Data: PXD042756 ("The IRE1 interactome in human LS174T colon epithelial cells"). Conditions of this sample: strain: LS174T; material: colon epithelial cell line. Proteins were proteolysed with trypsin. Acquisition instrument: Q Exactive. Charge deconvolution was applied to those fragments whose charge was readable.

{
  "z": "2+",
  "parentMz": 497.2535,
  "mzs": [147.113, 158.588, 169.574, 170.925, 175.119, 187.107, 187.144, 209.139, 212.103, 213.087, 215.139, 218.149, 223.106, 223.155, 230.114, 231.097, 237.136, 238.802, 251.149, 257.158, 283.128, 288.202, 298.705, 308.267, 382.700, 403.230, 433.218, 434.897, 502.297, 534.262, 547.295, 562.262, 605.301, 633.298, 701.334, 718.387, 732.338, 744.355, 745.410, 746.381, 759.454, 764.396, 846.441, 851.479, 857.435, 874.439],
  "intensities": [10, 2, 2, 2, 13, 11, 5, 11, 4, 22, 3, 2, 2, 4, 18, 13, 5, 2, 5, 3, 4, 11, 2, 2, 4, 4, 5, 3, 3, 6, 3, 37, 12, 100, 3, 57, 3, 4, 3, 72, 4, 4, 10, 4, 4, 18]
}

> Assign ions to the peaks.
433.218: b3+, 562.262: b4+, 633.298: b5+, 746.381: b6+, 874.439: b7+, 230.114: y2-H2O+, 231.097: y2-NH3+, 534.262: a4+, 605.301: a5+, 718.387: a6+, 846.441: a7+

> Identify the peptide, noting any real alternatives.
{"RFEEALQT": "very high"}